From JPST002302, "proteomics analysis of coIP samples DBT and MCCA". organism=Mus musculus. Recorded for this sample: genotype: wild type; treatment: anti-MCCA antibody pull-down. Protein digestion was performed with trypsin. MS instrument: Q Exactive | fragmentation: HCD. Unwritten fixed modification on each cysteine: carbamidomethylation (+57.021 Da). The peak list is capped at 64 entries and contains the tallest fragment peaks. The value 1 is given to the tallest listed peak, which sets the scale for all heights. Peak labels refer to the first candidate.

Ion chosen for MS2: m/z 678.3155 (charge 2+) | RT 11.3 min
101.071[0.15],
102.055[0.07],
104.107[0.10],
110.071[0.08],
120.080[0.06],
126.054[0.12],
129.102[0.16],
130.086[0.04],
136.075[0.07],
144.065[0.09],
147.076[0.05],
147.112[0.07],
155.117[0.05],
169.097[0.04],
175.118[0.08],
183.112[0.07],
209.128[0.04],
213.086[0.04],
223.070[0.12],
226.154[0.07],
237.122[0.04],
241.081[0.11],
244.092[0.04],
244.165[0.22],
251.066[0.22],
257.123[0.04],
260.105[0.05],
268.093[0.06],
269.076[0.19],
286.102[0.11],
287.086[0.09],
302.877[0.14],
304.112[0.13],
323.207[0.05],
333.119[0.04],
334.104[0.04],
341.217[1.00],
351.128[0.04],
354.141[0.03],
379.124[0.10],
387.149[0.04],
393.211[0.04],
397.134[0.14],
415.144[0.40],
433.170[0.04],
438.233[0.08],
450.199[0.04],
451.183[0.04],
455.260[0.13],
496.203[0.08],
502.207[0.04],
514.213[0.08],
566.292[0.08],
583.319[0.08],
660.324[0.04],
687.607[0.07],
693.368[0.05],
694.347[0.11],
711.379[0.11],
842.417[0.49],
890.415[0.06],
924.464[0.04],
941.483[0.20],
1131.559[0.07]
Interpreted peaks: imm Q 101.071, imm E 102.055, y1-H2O 129.102, y1-NH3 130.086, a1 144.065, y1 147.112, y2-H2O 226.154, int. DQ 244.092, y2 244.165, int. QQ 257.123, int. MQ 260.105, b2-H2O 269.076, b2 287.086, y3-H2O 323.207, y3 341.217, a3 387.149, b3-H2O 397.134, b3 415.144, y4-NH3 438.233, y4 455.260, b4-H2O 496.203, int. MQQN 502.207, b4 514.213, y5-NH3 566.292, y5 583.319, y6-NH3 694.347, y6 711.379, y7 842.417, y8-NH3 924.464, y8 941.483
Match: (ac)-EDQVMQQNPPK
Match probability: 80%